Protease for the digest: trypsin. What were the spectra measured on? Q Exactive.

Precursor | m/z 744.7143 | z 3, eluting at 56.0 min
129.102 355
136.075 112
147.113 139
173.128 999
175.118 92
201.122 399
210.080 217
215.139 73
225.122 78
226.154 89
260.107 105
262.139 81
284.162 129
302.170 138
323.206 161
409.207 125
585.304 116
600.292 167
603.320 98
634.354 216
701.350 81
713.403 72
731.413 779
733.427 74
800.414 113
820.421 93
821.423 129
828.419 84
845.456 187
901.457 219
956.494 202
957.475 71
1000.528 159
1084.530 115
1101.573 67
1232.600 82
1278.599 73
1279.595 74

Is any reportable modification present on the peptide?
No.

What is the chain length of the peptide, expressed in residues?
A total of 19 residues.

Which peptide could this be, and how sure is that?
TVTVKEDQVMQQNPPKFDK - very strong, 99%

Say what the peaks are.
129.10  y1-H2O
147.11  y1
173.13  a2
201.12  b2
226.15  int PK
260.11  int MQ
262.14  y2
284.16  b3-H2O
302.17  b3
323.21  int PPK
409.21  y3
585.30  int PPKFD
634.35  y5
713.40  y6-H2O
731.41  y6
828.42  y7-NH3
845.46  y7
901.46  b8
956.49  y8-NH3
957.48  y16-NH3++
1000.53  b9
1084.53  y9-NH3
1101.57  y9
1232.60  y10

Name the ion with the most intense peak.
The ion a2 gives the peak at m/z 173.128; it corresponds to the first 2 residues (TV), charge 1+, minus CO.